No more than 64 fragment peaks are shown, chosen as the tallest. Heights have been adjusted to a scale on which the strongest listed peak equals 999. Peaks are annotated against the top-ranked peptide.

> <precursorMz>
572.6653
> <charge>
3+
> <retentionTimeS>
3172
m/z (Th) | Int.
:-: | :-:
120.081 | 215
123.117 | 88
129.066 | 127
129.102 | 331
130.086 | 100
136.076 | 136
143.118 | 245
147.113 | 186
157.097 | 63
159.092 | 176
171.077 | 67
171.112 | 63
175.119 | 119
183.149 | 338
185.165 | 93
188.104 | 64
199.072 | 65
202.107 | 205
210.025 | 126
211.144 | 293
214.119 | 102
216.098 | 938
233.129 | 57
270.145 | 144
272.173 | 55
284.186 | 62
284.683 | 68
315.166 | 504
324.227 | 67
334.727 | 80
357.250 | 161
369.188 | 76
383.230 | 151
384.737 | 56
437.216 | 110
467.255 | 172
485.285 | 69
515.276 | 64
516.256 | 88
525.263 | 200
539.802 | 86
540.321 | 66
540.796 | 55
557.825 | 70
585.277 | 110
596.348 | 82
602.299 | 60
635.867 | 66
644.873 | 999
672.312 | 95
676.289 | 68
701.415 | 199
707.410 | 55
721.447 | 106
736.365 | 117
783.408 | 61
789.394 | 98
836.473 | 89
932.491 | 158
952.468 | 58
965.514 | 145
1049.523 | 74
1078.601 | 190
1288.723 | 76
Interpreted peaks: 644.873 = y11++, 216.098 = b2, 315.166 = b3, 183.149 = IP-CO internal, 129.102 = y1-H2O, 211.144 = IP internal, 701.415 = y12++, 1078.601 = y9, 147.113 = y1, 357.250 = y3, 965.514 = y8, 721.447 = y6, 214.119 = NV internal, 130.086 = y1-NH3, 836.473 = y7, 539.802 = y9++, 596.348 = y10++, 324.227 = IPI internal, 635.867 = y11-H2O++, 199.072 = b2-NH3, 188.104 = a2
Match: TNVIPIIEDARHPLK
How sure: firm
Mods: none | Monoisotopic mass: 1714.9730 Da | Precursor error: +0.6 ppm | Bond coverage: 10 of 14 | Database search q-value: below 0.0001

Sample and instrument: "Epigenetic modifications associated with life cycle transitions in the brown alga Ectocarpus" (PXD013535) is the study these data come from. The specimen is from Ectocarpus siliculosus. Sample conditions: strain: Ec32; material: histones from isolated nuclei; extract: acid-extracted histones, SDS-PAGE gel band, protease digest. Protein digestion was performed with trypsin. Fragmentation was carried out by HCD, with Q Exactive HF-X as the instrument.